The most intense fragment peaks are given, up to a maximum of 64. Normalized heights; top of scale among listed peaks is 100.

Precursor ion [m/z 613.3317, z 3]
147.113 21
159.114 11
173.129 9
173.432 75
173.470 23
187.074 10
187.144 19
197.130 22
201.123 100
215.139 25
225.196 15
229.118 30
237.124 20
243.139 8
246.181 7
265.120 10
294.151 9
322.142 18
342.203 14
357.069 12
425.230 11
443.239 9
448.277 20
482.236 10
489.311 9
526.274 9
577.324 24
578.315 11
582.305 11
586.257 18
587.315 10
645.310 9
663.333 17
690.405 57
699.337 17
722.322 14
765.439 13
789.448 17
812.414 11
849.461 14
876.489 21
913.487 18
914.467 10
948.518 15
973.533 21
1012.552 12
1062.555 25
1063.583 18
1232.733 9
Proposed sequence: DIITYGIGESVLETTVK - 0.99
Modifications: none | Share of listed intensity explained: 39% | Cleavages seen: 10 of 16 | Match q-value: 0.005 | Protein match: CinA-like protein (FN1929, Q8RHR9) | Location: 176-192 | Organism: Fusobacterium nucleatum | Order taken from the database: D1-I2, T4-G6, G8-E9, S10-V11
Peaks accounted for: 147.11 y1 | 201.12 a2 | 229.12 b2 | 246.18 y2 | 322.14 internal TYG | 342.20 b3 | 448.28 y4 | 577.32 y5 | 663.33 b6 | 690.41 y6 | 876.49 y8 | 1062.56 y10

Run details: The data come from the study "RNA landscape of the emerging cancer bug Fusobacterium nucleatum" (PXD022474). The sample is from Fusobacterium nucleatum subsp. nucleatum ATCC 23726. Experimental condition: strain: ATCC 23726. Proteins were subjected to digestion with trypsin. The peptide ions were fragmented by HCD; the mass spectrometer was Orbitrap Fusion.